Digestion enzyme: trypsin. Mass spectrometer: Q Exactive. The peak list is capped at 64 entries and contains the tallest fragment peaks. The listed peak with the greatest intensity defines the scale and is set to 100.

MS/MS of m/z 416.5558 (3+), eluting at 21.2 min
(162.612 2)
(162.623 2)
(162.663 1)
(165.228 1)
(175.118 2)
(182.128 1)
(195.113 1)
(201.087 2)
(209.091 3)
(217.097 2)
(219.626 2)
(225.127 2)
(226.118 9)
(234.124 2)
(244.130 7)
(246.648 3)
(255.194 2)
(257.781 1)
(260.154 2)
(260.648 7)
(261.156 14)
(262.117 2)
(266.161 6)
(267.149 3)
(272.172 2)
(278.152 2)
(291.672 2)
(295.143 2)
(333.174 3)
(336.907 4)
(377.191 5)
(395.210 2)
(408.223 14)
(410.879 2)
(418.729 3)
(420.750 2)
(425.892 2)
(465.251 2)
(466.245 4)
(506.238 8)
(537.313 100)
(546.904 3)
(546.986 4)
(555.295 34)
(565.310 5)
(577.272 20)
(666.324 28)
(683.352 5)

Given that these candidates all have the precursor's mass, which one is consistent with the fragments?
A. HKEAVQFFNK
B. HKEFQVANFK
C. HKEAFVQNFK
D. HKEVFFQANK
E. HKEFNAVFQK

Candidate A, HKEAVQFFNK. Counting the matched b and y ions gives 9 for A, 3 for B, 4 for C, 3 for D and 3 for E.

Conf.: high
Fragment ions: y2 261.156, y3 408.223, y4 555.295, y4^2+ 278.152, y5 683.352, b2 266.161, b3 395.210, b4 466.245, b5 565.310, y2-17 244.130, y5-17 666.324, b3-18 377.191, a5 537.313, precursor-17^3+ 410.879